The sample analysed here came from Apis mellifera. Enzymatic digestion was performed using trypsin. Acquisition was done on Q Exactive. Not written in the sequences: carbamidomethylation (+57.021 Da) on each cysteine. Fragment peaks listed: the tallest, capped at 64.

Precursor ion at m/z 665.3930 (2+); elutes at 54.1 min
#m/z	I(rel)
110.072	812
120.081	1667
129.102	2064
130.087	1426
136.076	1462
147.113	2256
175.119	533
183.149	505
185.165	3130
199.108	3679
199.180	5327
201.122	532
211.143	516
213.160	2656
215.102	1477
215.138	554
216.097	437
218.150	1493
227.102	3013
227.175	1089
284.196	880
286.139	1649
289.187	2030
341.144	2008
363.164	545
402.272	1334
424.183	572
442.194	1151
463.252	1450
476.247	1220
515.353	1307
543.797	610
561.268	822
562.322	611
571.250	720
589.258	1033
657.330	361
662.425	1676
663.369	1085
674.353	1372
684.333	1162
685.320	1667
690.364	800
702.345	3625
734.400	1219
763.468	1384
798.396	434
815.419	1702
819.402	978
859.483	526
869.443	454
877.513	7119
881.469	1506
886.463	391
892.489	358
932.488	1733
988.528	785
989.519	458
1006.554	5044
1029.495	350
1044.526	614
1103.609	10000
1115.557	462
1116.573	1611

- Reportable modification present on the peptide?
  Nope.

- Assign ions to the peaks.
  147.11: y1+ +K
218.15: y2+ +A
289.19: y3+ +A
402.27: y4+ +I
515.35: y5+ +L
662.43: y6+ +F
763.47: y7+ +T
877.51: y8+ +N
1006.55: y9+ +E
1103.61: y10+ +P
227.18: b2+ +II
129.10: y1-H2O+
130.09: y1-NH3+
201.12: y2-NH3+
543.80: y10-NH3++
798.40: b7-NH3+
199.18: a2+
183.15: internal IP-CO
199.11: internal PE-CO
211.14: internal IP
216.10: internal NT
227.10: internal PE
341.14: internal PEN
363.16: internal NTF
442.19: internal PENT
476.25: internal NTFL
589.26: internal PENTF
702.35: internal PENTFL
120.08: immonium F

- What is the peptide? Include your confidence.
  IIPENTFLIAAK, high
Likely co-fragmented peptide: VIAYFATVGASTK/2 at m/z 664.37, with b2+ 213.16, b3+ 284.20, y5+ 463.25, y6+ 562.32, y7+ 663.37, y8+ 734.40, y9+ 881.47